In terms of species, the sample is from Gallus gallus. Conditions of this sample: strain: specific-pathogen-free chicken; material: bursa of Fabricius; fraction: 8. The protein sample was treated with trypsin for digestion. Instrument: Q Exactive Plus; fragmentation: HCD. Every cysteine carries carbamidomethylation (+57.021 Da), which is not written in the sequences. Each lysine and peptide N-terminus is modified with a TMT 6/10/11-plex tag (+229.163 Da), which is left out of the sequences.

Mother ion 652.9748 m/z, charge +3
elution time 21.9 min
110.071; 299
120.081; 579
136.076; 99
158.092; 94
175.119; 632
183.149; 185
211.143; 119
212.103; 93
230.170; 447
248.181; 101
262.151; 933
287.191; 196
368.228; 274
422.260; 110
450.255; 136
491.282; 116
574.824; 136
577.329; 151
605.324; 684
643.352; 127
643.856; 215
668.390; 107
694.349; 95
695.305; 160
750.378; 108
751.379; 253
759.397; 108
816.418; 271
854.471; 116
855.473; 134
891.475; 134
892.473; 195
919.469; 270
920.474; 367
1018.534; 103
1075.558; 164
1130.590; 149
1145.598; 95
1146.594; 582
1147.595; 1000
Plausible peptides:
1) FGGNPGGFGNQGGFGN[+0.9840]SR, high
Modified residues: deamidation on N16
Elemental formula: C82[13C]4H122N25[15N]O27
Precursor error: -2.6 ppm
Share of listed intensity explained: 42%
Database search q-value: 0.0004
Protein match: TAR DNA-binding protein 43 (TARDBP, Q5ZLN5)
Precursor neutral mass: 1955.903 Da
Residues whose order the peaks leave open: F1-G3, P5-G6, F8-Q11, G12-N16
Fragment ions: 120.08 is imm. F; 158.09 is y1-NH3; 175.12 is y1; 212.10 is int. PGG; 230.17 is intact tag; 262.15 is y2; 491.28 is b3; 577.33 is a4; 605.32 is b4; 695.31 is y7; 759.40 is b6; 816.42 is b7